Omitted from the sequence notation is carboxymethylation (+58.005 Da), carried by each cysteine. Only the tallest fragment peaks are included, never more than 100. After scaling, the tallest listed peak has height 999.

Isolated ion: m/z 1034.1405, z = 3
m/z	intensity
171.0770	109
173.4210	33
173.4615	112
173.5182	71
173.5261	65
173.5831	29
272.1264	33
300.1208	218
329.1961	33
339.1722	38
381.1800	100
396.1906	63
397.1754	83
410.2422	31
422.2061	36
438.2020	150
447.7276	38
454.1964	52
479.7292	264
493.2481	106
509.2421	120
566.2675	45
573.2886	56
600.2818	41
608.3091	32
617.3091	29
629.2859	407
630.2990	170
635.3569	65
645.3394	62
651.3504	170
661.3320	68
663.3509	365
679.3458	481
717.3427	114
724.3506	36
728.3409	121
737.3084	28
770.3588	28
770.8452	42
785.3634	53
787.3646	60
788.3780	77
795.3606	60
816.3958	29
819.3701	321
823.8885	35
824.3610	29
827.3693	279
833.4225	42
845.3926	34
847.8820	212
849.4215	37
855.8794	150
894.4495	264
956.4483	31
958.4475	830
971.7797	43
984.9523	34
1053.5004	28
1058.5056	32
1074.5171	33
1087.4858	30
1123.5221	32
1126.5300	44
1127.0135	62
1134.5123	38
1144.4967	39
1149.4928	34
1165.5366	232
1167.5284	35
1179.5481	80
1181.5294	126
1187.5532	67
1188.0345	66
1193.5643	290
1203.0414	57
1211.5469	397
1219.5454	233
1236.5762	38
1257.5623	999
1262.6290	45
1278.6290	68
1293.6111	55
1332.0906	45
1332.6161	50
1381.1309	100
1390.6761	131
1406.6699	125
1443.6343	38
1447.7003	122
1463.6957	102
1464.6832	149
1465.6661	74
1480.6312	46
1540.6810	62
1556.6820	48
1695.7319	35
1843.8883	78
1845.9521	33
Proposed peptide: GLP[Oxidation]GPP[Oxidation]GAPGPQGFQGP[Oxidation]PGEP[Oxidation]GEP[Oxidation]GASGPM[Oxidation]GPR, 30%; or GLP[Oxidation]GPP[Oxidation]GAPGPQGFQGPP[Oxidation]GEP[Oxidation]GEP[Oxidation]GASGPM[Oxidation]GPR, 15%; or GLP[Oxidation]GPP[Oxidation]GAPGP[Oxidation]QGFQGPPGEP[Oxidation]GEP[Oxidation]GASGPM[Oxidation]GPR, 15%
Neutral mass: 3099.400 Da
Identified fragments for the first candidate: 171.08 P[Oxidation]G internal, 300.12 GEP[Oxidation] internal, 329.20 y3, 381.18 P[Oxidation]GPP[Oxidation] internal, 396.19 QGP[Oxidation]P internal, 397.18 P[Oxidation]PGE internal, 438.20 P[Oxidation]GPP[Oxidation]G internal, 447.73 y10-CH4SO++, 454.20 PGEP[Oxidation]G internal, 479.73 y10++, 493.25 PP[Oxidation]GAPG internal, 509.24 P[Oxidation]GPP[Oxidation]GA internal, 573.29 y5, 608.31 b7, 629.29 y13++, 630.30 y6, 651.35 a8, 661.33 b8-H2O, 679.35 b8, 717.34 y7, 770.36 y8-H2O, 770.85 y16++, 788.38 y8, 827.37 y17++, 833.42 b10, 845.39 y9, 855.88 y18++, 894.45 y10-CH4SO, 958.45 y10, 1087.49 y11, 1134.51 y23++, 1179.55 y25-CH4SO++, 1193.56 y13-CH4SO, 1203.04 y25-NH3++, 1211.55 y25++, 1257.56 y13, 1262.63 b14, 1332.09 y28++, 1390.68 b15, 1443.63 y15, 1447.70 b16, 1465.67 y31++, 1540.68 y16, 1843.89 b20

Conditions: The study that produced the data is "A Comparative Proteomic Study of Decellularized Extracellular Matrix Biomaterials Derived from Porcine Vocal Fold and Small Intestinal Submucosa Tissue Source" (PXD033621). The biological material was derived from Sus scrofa. Sample details: material: vocal fold; treatment: decellularized. The peptides come from proteins digested with trypsin. Measurements were performed with Orbitrap Fusion as the instrument.